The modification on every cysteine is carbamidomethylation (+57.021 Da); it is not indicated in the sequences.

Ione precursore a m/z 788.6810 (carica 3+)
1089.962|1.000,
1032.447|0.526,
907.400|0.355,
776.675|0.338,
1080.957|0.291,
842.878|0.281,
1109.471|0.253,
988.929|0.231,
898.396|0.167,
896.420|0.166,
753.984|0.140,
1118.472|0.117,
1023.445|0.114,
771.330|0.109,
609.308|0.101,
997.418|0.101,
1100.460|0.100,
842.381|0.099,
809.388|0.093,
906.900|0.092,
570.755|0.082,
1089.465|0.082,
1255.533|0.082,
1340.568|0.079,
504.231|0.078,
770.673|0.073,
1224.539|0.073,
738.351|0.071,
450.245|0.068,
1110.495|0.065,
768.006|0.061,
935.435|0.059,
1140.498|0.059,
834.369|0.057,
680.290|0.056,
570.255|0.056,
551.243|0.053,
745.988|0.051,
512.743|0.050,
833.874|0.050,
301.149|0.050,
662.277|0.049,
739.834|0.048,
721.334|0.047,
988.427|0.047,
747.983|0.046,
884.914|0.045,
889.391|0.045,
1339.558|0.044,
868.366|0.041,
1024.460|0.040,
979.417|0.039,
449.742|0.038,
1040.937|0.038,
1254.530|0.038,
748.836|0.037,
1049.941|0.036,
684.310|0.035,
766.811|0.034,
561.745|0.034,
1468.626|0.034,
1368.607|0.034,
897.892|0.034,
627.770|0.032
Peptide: GKDSYETSQ[Deamidated]LDDQSAETHSHK
Match confidence: highly likely, 95%
Molecular formula: C96H146N28O42
Precursor error: +2.6 ppm
Share of listed intensity explained: 72%
Bond coverage: 16 of 20
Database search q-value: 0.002
Protein match: Osteopontin (SPP1, P10451)
Position in protein: 221-241
Measured neutral mass: 2363.021 Da
Marked peaks:
mz,ion
301.149,b(3)
504.231,y(9)-NH3 2+
512.743,y(9) 2+
551.243,b(5)
561.745,y(10)-NH3 2+
570.255,y(10) 2+
609.308,y(5)
627.770,y(11) 2+
662.277,b(6)-H2O
680.290,b(6)
684.310,y(12) 2+
721.334,y(6)-NH3
738.351,y(6)
739.834,y(13)-H2O 2+
748.836,y(13) 2+
809.388,y(7)
833.874,y(15)-H2O 2+
834.369,y(15)-NH3 2+
842.878,y(15) 2+
868.366,b(8)
896.420,y(8)
898.396,y(16)-H2O 2+
907.400,y(16) 2+
979.417,b(9)-H2O
988.427,b(18)-H2O 2+
988.929,y(17) 2+
997.418,b(9)
1023.445,y(18)-H2O 2+
1024.460,y(9)
1032.447,y(18) 2+
1040.937,b(19) 2+
1080.957,y(19)-H2O 2+
1089.962,y(19) 2+
1100.460,b(20)-H2O 2+
1109.471,b(20) 2+
1110.495,b(10)
1254.530,y(11)
1340.568,b(12)
1468.626,b(13)

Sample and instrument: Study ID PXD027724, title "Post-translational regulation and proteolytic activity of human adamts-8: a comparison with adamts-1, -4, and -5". Sample organism: Homo sapiens. Sample details: material: recombinant osteopontin in vitro digest; treatment: ADAMTS8 digestion. For digestion, trypsin was used. MS/MS on Orbitrap Fusion Lumos, fragmentation by CID.